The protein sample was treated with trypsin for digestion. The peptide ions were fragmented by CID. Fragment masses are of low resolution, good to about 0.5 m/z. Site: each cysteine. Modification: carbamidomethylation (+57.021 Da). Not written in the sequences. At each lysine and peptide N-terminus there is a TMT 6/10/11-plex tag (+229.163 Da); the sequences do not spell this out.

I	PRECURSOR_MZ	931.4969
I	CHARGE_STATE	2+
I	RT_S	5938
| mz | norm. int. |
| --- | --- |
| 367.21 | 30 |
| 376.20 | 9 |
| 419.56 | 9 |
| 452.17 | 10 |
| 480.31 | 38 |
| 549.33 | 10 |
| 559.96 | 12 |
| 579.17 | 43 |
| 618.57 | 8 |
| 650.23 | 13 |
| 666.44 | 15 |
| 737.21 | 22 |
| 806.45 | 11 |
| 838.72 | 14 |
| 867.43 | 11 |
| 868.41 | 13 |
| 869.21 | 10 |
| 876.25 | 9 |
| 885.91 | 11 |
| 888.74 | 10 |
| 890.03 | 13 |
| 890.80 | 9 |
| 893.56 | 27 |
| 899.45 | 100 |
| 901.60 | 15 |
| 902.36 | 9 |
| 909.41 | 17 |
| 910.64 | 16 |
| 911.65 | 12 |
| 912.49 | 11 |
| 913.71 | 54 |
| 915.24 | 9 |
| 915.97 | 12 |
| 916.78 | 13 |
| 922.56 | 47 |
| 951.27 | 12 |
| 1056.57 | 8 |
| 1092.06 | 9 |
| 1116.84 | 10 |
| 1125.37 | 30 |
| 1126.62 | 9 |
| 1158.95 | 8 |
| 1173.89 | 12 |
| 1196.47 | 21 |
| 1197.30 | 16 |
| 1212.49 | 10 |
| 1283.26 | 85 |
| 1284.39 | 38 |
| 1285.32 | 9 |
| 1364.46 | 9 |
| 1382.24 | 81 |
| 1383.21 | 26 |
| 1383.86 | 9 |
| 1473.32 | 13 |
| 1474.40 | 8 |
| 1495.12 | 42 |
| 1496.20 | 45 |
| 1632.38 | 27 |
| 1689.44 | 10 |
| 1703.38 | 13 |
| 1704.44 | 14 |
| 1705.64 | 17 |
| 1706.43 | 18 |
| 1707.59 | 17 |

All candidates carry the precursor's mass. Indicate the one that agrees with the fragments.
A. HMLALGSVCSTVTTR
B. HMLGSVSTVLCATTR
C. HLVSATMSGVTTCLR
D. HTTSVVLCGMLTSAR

HLVSATMSGVTTCLR, candidate C. For the b and y ions, the match counts are 4 for A, 3 for B, 17 for C and 2 for D.

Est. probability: 99%
Assignments: 549.33 y4, 650.23 y5, 806.45 y7, 893.56 y8, 1125.37 y10, 1196.47 y11, 1283.26 y12, 1382.24 y13, 367.21 b1, 480.31 b2, 579.17 b3, 666.44 b4, 737.21 b5, 1056.57 b8, 1212.49 b10, 876.25 y8-NH3, 452.17 a2, 922.56 precursor-H2O 2+, 1197.30 y11 13C, 1284.39 y12 13C, 1383.21 y13 13C